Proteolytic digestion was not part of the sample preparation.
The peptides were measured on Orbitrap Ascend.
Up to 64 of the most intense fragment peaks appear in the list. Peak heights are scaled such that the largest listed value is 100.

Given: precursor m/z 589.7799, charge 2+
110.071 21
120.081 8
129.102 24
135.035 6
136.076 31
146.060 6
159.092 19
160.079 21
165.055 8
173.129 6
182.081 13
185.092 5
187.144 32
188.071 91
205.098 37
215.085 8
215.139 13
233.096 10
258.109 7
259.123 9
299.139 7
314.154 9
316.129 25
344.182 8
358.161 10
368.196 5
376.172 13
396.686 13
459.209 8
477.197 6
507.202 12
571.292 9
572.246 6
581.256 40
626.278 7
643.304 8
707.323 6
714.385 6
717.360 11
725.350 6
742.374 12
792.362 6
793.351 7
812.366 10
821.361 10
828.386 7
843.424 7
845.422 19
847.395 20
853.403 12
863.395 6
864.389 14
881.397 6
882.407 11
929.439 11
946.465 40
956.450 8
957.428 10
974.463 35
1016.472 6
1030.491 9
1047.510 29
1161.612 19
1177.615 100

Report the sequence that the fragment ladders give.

Given a precursor m/z of 589.7799 and a charge of 2+, the neutral mass equals 1177.545 Da.

For the y series, read from the C-terminus and start from water plus a proton (19.018):
y1 205.098: +186.080 = W
y ion 847.395: +642.297 = unidentified residues
y ion 946.465: +99.070 = V
y ion 1047.510: +101.045 = T
Last y ion to whole peptide (MH+): 131.04 = M

The b-ion series, read from the N-terminus, with a start of 1.007 (one proton):
b2 233.096: +232.089 = possibly M + T (order not shown)
b ion 717.360: +484.264 = unidentified residues
b ion 845.422: +128.062 = Q
b ion 974.463: +129.041 = E
Step from the last b ion to MH+ less water: 186.08 = W

Between the cleavages of b 717.360 and y 847.395, by the precursor mass: 385.20 = unidentified residues

Combined: MTV[gap 385.20]QEW. These steps give only the mass of each gap.

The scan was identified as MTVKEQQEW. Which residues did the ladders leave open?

KEQ weighs 385.196, for the gap of 385.20.
Calculated mass 1177.544 Da; observed 1177.545 Da.

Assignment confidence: 0.99
Fragment ions:
m/z 159.092: imm W
m/z 205.098: y1+
m/z 215.085: b2-H2O+
m/z 233.096: b2+
m/z 314.154: b3-H2O+
m/z 316.129: y2-H2O+
m/z 571.292: b5-H2O+
m/z 572.246: y4-H2O+
m/z 717.360: b6+
m/z 828.386: b7-NH3+
m/z 845.422: b7+
m/z 847.395: y6+
m/z 929.439: y7-NH3+
m/z 946.465: y7+
m/z 956.450: b8-H2O+
m/z 957.428: b8-NH3+
m/z 974.463: b8+
m/z 1030.491: y8-NH3+
m/z 1047.510: y8+